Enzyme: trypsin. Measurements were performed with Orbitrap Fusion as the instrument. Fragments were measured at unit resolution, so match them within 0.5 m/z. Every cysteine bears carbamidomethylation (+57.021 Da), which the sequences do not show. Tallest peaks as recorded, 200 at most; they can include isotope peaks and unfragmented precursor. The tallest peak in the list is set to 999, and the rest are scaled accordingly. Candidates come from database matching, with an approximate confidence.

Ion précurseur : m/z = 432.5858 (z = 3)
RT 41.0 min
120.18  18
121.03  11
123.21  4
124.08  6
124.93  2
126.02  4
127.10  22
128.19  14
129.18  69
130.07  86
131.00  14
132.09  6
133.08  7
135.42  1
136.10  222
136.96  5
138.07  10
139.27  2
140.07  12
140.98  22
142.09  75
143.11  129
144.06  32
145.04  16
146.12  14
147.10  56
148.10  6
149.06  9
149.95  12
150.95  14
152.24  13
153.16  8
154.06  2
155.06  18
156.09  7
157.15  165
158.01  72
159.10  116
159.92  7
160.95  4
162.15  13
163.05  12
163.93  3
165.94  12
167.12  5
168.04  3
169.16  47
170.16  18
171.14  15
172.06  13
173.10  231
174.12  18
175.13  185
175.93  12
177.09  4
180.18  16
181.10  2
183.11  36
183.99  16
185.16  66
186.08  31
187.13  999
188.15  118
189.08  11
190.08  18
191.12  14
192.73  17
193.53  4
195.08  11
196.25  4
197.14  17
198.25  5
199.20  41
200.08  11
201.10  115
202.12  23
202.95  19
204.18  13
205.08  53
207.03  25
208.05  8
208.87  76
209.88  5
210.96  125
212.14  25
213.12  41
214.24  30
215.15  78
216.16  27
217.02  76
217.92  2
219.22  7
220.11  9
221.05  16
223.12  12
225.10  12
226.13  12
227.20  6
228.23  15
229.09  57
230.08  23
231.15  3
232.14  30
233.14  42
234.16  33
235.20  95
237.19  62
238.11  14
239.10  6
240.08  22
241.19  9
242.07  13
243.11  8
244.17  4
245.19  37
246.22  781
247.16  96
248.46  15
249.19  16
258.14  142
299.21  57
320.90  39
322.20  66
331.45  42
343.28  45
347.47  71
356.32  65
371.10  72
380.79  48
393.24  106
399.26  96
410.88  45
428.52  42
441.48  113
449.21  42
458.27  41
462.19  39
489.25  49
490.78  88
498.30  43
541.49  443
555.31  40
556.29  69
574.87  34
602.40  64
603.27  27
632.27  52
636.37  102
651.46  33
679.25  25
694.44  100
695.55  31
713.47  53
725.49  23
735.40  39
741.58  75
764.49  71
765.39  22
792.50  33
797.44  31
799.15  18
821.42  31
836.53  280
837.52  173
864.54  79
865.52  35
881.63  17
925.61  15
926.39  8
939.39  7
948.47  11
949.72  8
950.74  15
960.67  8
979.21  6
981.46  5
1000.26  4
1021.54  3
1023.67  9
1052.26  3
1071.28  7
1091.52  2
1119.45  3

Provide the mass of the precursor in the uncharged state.
It is 1294.736 Da, since (m/z − 1.00728) × 3 gives that value.

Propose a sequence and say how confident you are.
TITVGLPRPDAR
How sure: 0.99

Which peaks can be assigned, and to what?
157.15 y1-H2O | 175.13 y1 | 187.13 a2 | 215.15 b2 | 246.22 y2 | 356.32 y6(2+) | 399.26 y11(3+) | 441.48 y8(2+) | 458.27 y4 | 490.78 y9(2+) | 541.49 y10(2+) | 694.44 y6-NH3 | 695.55 y6-NH3 isotope

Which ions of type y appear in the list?
y1, y2, y4, y6, y8, y9, y10 and y11.